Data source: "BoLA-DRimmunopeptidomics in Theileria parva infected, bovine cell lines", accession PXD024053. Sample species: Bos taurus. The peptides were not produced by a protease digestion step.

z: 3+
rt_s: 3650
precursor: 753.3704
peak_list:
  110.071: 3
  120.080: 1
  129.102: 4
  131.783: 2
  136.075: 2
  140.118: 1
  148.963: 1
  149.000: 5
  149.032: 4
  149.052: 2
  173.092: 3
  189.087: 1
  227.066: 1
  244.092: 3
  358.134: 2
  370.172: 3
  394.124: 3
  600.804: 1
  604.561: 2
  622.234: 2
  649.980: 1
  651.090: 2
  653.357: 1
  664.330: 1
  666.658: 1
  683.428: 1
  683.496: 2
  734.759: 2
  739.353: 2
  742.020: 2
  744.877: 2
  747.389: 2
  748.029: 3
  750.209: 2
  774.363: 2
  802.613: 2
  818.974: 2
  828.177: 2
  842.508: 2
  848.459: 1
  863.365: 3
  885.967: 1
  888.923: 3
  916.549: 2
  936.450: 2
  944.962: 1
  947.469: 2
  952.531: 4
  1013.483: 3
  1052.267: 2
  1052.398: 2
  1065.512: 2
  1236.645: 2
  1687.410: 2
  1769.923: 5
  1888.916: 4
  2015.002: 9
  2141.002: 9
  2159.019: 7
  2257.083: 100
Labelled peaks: 370.172 y3, 1769.923 y15, 2015.002 y17, 244.092 b2, 358.134 b3, 1888.916 b16, 944.962 b16++, 1013.483 b17++, 2141.002 b18, 227.066 b2-NH3, 936.450 b16-NH3++, 110.071 Imm-H
Match: DQNMDLSKRLSENMIIHDV
Confidence: 90%
Modifications: none
Formula: C93H156N28O33S2
Monoisotopic mass: 2257.0831 Da
From protein: Calcium-binding and coiled-coil domain-containing protein 2 (CALCOCO2, O18737)
Location: 305-323